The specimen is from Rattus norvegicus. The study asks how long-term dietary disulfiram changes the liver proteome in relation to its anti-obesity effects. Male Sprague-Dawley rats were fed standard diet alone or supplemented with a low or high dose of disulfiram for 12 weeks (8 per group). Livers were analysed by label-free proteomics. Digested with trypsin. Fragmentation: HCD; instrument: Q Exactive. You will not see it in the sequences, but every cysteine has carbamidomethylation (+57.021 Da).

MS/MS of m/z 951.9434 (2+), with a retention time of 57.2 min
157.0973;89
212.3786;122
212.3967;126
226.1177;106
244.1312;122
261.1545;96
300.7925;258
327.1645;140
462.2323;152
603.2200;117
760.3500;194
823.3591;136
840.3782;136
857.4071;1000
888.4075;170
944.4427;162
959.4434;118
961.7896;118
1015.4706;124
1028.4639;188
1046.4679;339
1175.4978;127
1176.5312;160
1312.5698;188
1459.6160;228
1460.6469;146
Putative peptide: GVSTVFHCASPPSNSNNK, probability 99%
Modifications: only the fixed ones
Molecular formula: C79H123N25O28S
Share of listed intensity explained: 76%
Protein's organism: Rattus norvegicus
Annotated peaks: 157.0973 (b2); 226.1177 (b3-H2O); 244.1312 (b3); 261.1545 (y2); 327.1645 (b4-H2O); 462.2323 (y4); 760.3500 (y7); 840.3782 (y8-NH3); 857.4071 (y8); 888.4075 (b8); 944.4427 (y9); 959.4434 (b9); 1015.4706 (y10); 1028.4639 (b10-H2O); 1046.4679 (b10); 1175.4978 (y11); 1312.5698 (y12); 1459.6160 (y13)